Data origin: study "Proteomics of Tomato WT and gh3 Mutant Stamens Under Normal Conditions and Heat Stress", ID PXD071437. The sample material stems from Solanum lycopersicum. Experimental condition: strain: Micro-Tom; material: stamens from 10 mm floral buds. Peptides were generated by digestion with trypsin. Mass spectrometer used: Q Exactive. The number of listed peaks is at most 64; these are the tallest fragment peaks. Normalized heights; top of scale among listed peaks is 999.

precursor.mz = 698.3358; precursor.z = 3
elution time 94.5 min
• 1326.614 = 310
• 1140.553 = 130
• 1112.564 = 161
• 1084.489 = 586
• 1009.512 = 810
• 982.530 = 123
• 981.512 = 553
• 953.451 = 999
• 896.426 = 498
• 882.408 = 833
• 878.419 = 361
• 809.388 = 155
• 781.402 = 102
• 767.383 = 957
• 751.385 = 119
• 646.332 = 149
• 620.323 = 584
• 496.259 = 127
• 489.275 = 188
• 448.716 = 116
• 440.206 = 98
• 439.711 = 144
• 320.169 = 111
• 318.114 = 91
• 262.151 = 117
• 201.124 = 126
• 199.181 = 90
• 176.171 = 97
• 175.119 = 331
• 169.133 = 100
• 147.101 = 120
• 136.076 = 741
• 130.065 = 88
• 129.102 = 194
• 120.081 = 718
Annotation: 175.12 y1; 262.15 y2; 489.28 y4; 620.32 y5; 767.38 y6; 882.41 y7; 953.45 y8; 1084.49 y9; 320.17 b2; 646.33 b5; 809.39 b6; 896.43 b7; 448.72 b7^2; 1009.51 b8; 1140.55 b9; 1326.61 b11; 878.42 b7-H2O; 439.71 b7-H2O^2; 440.21 b7-NH3^2; 496.26 b8-H2O^2; 781.40 a6; 981.51 a8; 201.12 internal SL; 318.11 internal MAD; 120.08 F immonium; 136.08 Y immonium
Putative IDs: {"YRPQTYSLMADFMNLSR": 0.99}
PTMs: none | Molecular formula: C92H141N25O27S2 | Calculated monoisotopic mass: 2091.9870 Da | Mass error: -0.7 ppm | Species: Solanum lycopersicum | Neutral mass: 2091.986 Da